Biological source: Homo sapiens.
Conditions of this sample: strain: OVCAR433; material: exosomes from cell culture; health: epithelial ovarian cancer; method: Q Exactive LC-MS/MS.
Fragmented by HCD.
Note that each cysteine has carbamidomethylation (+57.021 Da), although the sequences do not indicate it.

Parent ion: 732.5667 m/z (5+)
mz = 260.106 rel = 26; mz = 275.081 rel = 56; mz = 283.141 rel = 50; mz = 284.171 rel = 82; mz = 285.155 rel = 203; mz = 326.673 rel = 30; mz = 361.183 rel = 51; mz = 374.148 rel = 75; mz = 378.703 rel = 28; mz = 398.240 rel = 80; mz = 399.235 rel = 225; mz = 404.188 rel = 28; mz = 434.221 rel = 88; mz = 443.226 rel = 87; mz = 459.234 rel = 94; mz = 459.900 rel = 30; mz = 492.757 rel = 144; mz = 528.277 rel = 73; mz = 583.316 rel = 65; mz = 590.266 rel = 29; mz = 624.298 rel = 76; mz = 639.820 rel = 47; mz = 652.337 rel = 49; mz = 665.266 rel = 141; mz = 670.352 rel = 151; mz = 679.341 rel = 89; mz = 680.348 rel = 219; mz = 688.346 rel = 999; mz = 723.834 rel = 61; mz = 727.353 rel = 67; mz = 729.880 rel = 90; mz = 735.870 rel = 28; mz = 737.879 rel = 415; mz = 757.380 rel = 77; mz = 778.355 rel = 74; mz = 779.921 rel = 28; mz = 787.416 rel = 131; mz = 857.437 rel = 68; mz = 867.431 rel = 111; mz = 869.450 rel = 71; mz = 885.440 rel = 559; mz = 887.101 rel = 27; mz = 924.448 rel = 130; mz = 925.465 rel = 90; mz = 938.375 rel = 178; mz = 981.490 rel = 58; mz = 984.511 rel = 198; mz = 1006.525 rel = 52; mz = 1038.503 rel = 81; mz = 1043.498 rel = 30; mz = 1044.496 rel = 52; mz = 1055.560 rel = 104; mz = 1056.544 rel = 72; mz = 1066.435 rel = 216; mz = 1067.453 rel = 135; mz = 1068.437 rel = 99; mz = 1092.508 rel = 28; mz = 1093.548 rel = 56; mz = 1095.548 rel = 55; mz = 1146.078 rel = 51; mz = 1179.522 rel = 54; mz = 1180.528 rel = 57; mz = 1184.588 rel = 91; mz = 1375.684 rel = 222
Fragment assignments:
260.11  internal CV
275.08  internal NC
283.14  internal PGQ
284.17  y(2)
326.67  b(6)-H2O++
374.15  internal NCV
399.24  b(3)
434.22  b(8)-H2O++
443.23  b(8)++
459.23  y(12)+++
492.76  b(9)++
528.28  b(10)++
583.32  b(5)
639.82  y(11)++
652.34  b(6)-H2O
670.35  b(6)
679.34  y(12)-H2O++
688.35  y(12)++
727.35  b(14)-NH3++
735.87  b(14)++
737.88  y(13)++
757.38  b(7)
787.42  y(14)++
867.43  y(15)++
885.44  b(8)
924.45  y(16)++
925.47  y(25)+++
984.51  b(9)
1006.53  y(8)
1038.50  y(18)++
1043.50  b(19)++
1055.56  b(10)
1093.55  y(9)
1184.59  b(11)
1375.68  y(12)
What it could be:
1) RIEPSSSQVAEGQTLDLNCVVPGQSHAQVTWHK	99%
Mods: only the fixed ones | Elemental formula: C156H248N48O52S | Calculated mass: 3657.7958 Da | Organism: Homo sapiens | Order taken from the database: R1-E3, P4-S5, G12-T14, D16-L17, G23-Q24, H26-W31, H32-K33